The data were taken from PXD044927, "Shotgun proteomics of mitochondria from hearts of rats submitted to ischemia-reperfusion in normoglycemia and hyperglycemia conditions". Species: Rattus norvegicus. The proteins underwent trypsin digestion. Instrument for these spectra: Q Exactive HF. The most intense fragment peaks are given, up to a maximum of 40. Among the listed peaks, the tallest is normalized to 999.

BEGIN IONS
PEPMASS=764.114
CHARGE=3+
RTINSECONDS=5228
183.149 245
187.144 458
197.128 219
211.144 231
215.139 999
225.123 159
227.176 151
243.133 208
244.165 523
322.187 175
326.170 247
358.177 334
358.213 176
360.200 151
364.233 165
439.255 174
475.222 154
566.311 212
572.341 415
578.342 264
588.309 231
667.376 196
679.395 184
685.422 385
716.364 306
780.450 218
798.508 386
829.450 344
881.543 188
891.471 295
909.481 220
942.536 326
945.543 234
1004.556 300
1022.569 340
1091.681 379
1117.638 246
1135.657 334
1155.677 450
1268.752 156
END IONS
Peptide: ELTLMALHIIPLM[Oxidation]LLTINPK
Posterior probability: 99%
Molecular formula: C106H184N24O27S2 | Bonds covered: 11 of 19 | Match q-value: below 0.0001 | Residues the ladder does not order: E1-L2, T3-M5, A6-H8, P11-L12, T16-I17, P19-K20
Peaks accounted for: 183.149 -> IP-CO internal, 211.144 -> IP internal, 215.139 -> a2, 225.123 -> b2-H2O, 227.176 -> II internal, 243.133 -> b2, 244.165 -> y2, 322.187 -> ALH internal, 326.170 -> b3-H2O, 358.177 -> PLM[Oxidation] internal, 358.213 -> y3, 364.233 -> LHI internal, 439.255 -> b4-H2O, 572.341 -> y5, 578.342 -> y10 2+, 588.309 -> b5, 685.422 -> y6, 798.508 -> y7, 881.543 -> y8-CH4SO, 891.471 -> b8-H2O, 909.481 -> b8, 945.543 -> y8, 1004.556 -> b9-H2O, 1022.569 -> b9, 1091.681 -> y10-CH4SO, 1117.638 -> b10-H2O, 1135.657 -> b10, 1155.677 -> y10, 1268.752 -> y11